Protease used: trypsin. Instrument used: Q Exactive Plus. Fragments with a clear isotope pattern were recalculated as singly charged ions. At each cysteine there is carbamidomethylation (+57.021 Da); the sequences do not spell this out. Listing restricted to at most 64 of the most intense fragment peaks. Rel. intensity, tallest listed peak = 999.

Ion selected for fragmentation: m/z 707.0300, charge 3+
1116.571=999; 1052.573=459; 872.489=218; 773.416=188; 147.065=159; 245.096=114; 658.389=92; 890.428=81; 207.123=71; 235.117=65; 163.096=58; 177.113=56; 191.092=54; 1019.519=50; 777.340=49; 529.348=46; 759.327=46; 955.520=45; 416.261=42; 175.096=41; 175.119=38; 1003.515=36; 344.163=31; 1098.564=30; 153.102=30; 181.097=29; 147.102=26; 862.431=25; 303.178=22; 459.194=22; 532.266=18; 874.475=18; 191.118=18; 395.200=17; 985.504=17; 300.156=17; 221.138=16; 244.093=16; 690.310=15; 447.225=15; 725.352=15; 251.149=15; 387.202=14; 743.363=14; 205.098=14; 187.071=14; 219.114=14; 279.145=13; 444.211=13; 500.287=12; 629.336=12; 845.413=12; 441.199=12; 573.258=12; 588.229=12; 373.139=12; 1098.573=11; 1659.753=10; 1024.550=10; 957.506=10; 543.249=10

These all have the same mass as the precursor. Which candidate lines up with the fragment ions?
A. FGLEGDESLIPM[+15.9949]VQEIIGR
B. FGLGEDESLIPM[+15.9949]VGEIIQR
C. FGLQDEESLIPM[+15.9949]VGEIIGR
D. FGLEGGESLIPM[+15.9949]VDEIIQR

It's D: FGLEGGESLIPM[+15.9949]VDEIIQR. b and y ions matched in the spectrum: 3 for A, 6 for B, 3 for C and 15 for D.

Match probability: 0.99
Annotated peaks:
175.12 → y1
187.07 → internal EG
205.10 → b2
244.09 → internal EGG
245.10 → internal PM[+15.9949]
300.16 → internal GLE
303.18 → y2
344.16 → internal PM[+15.9949]V
373.14 → internal EGGE
416.26 → y3
447.23 → b4
459.19 → internal PM[+15.9949]VD
529.35 → y4
588.23 → internal PM[+15.9949]VDE
658.39 → y5
690.31 → b7
759.33 → b8-H2O
773.42 → y6
777.34 → b8
862.43 → a9
872.49 → y7
890.43 → b9
955.52 → y8-CH4SO
985.50 → b10-H2O
1003.52 → b10
1019.52 → y8
1052.57 → y9-CH4SO
1098.56 → y9-H2O
1116.57 → y9